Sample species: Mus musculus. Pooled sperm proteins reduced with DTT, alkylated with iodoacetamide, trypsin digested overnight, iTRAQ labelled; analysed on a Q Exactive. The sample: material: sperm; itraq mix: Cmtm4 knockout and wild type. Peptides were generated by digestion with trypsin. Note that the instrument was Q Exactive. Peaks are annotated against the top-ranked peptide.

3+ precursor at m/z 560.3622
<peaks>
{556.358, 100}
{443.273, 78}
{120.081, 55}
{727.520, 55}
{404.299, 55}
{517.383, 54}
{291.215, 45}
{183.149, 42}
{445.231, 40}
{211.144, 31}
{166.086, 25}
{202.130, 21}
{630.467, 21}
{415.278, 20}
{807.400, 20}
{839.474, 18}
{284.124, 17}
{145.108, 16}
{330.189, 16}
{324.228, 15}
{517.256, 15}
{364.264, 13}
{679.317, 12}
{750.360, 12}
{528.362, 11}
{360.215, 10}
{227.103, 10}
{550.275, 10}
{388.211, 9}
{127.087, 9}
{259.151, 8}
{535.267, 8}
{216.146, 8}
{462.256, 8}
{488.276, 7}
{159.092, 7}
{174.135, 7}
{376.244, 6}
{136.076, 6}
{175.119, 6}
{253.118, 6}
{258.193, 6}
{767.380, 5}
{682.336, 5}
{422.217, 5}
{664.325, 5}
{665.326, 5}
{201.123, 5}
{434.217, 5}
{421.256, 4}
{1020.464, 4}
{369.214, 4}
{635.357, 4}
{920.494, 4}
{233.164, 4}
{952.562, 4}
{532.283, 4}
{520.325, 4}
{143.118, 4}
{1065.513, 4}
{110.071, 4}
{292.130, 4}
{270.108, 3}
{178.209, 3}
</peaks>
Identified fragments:
* 145.108 = whole tag
* 183.149 = internal LP-CO
* 211.144 = internal LP
* 227.103 = internal PE
* 259.151 = b1
* 284.124 = internal PEG
* 291.215 = y1
* 324.228 = internal LLP
* 330.189 = b2
* 364.264 = y5²⁺
* 404.299 = y2
* 415.278 = a3
* 443.273 = b3
* 517.383 = y3
* 528.362 = a4
* 556.358 = b4
* 630.467 = y4
* 727.520 = y5
* 839.474 = b7
* 952.562 = b8
Peptide matches:
1. [iTRAQ4plex]-NALLPEGIPLLLK[iTRAQ4plex], 99%
Formula: C74[13C]6H139N17[15N]2O19; Theoretical neutral mass: 1678.0637 Da; Error: +0.7 ppm; Share of listed intensity explained: 61%; Cleavages seen: 10 of 12; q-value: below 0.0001; From protein: Microsomal triglyceride transfer protein large subunit (Mttp, O08601); Protein positions: 479-491; Protein's organism: Mus musculus; Measured neutral mass: 1678.065 Da